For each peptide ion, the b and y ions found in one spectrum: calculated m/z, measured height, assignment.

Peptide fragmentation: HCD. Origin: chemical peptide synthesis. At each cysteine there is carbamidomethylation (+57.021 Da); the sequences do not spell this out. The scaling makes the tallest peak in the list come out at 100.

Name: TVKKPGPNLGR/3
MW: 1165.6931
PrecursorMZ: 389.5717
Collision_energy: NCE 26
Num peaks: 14
175.119 2 y(1)
201.123 14 b(2)
232.140 2 y(2)
278.664 4 y(5)(2+)
345.224 3 y(3)
355.701 23 y(7)(2+)
419.748 23 y(8)(2+)
459.267 3 y(4)
483.796 100 y(9)(2+)
533.330 9 y(10)(2+)
556.320 3 y(5)
613.342 4 y(6)
710.394 66 y(7)
838.489 2 y(8)

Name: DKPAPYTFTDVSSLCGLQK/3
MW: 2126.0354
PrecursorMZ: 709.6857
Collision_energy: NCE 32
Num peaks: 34
147.113 12 y(1)
244.129 15 b(2)
275.171 16 y(2)
303.157 3 y(5)(2+)
341.182 1 b(3)
359.699 5 y(6)(2+)
387.195 1 b(7)(2+)
388.255 5 y(3)
412.219 13 b(4)
445.277 24 y(4)
446.731 5 y(8)(2+)
511.253 4 b(9)(2+)
568.767 6 b(10)(2+)
604.303 3 y(11)(2+)
605.308 57 y(5)
618.301 5 b(11)(2+)
661.817 2 b(12)(2+)
672.335 10 b(6)
718.392 30 y(6)
728.361 2 y(13)(2+)
773.383 19 b(7)
805.424 48 y(7)
858.419 3 y(15)(2+)
892.456 100 y(8)
920.451 12 b(8)
991.524 15 y(9)
1021.499 6 b(9)
1106.551 17 y(10)
1136.526 43 b(10)
1207.599 10 y(11)
1235.594 5 b(11)
1322.626 1 b(12)
1354.667 2 y(12)
1409.658 2 b(13)

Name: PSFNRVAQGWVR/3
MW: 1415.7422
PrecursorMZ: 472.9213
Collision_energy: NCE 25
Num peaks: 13
175.119 3 y(1)
185.092 6 b(2)
301.656 1 b(5)(2+)
351.190 2 b(6)(2+)
386.709 3 b(7)(2+)
450.738 2 b(8)(2+)
517.288 6 y(4)
543.302 7 y(9)(2+)
616.836 42 y(10)(2+)
645.347 4 y(5)
660.352 100 y(11)(2+)
716.384 2 y(6)
772.410 1 b(7)

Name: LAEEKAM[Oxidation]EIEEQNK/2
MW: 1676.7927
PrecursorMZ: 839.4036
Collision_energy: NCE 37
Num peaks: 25
147.113 29 y(1)
185.128 100 b(2)
261.156 75 y(2)
314.171 52 b(3)
389.214 22 y(3)
443.214 29 b(4)
459.715 4 b(8)(2+)
518.257 52 y(4)
571.309 14 b(5)
618.300 14 y(10)(2+)
642.346 35 b(6)
647.299 46 y(5)
682.822 4 y(11)(2+)
747.343 9 y(12)(2+)
760.384 29 y(6)
782.862 4 y(13)(2+)
789.381 10 b(7)
889.426 27 y(7)
918.424 43 b(8)
1031.508 11 b(9)
1036.462 14 y(8)
1107.499 30 y(9)
1160.550 4 b(10)
1235.594 10 y(10)
1289.593 4 b(11)

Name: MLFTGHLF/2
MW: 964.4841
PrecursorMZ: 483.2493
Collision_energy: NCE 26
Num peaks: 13
166.086 3 y(1)
245.132 41 b(2)
279.170 2 y(2)
361.187 7 y(6)(2+)
392.200 3 b(3)
400.710 1 b(7)(2+)
416.229 4 y(3)
417.729 3 y(7)(2+)
473.251 8 y(4)
574.298 20 y(5)
687.328 1 b(6)
721.367 100 y(6)
834.451 22 y(7)

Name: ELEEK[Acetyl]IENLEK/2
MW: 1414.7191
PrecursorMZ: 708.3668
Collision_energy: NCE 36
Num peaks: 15
147.113 33 y(1)
243.134 54 b(2)
276.155 38 y(2)
372.177 11 b(3)
389.239 28 y(3)
458.261 7 y(7)(2+)
501.219 2 b(4)
503.282 60 y(4)
632.325 100 y(5)
635.314 10 b(10)(2+)
671.325 7 b(5)
745.409 91 y(6)
915.515 44 y(7)
1044.557 34 y(8)
1173.600 25 y(9)

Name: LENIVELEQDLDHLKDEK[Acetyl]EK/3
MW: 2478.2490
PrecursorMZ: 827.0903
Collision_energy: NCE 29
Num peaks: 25
147.113 5 y(1)
243.134 59 b(2)
276.155 4 y(2)
357.177 100 b(3)
446.261 9 y(3)
470.261 22 b(4)
534.788 6 y(8)(2+)
569.329 9 b(5)
575.304 17 y(4)
648.843 6 y(10)(2+)
690.330 10 y(5)
698.372 3 b(6)
706.357 6 y(11)(2+)
770.386 12 y(12)(2+)
818.425 17 y(6)
834.907 24 y(13)(2+)
891.449 38 y(14)(2+)
931.509 9 y(7)
955.971 52 y(15)(2+)
1005.505 88 y(16)(2+)
1062.047 13 y(17)(2+)
1068.568 18 y(8)
1183.595 8 y(9)
1296.679 6 y(10)
1411.706 2 y(11)

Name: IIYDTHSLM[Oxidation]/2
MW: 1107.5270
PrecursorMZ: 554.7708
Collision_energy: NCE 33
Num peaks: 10
166.053 21 y(1)
227.175 40 b(2)
279.137 4 y(2)
366.169 9 y(3)
503.228 26 y(4)
719.303 25 y(6)
743.372 2 b(6)
830.404 7 b(7)
882.366 100 y(7)
995.450 16 y(8)

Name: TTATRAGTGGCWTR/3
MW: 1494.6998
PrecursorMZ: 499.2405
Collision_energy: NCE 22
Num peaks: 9
203.103 16 b(2)
368.663 1 y(6)(2+)
462.246 2 y(3)
561.267 1 y(10)(2+)
611.791 11 y(11)(2+)
622.277 1 y(4)
647.309 100 y(12)(2+)
697.833 18 y(13)(2+)
736.320 2 y(6)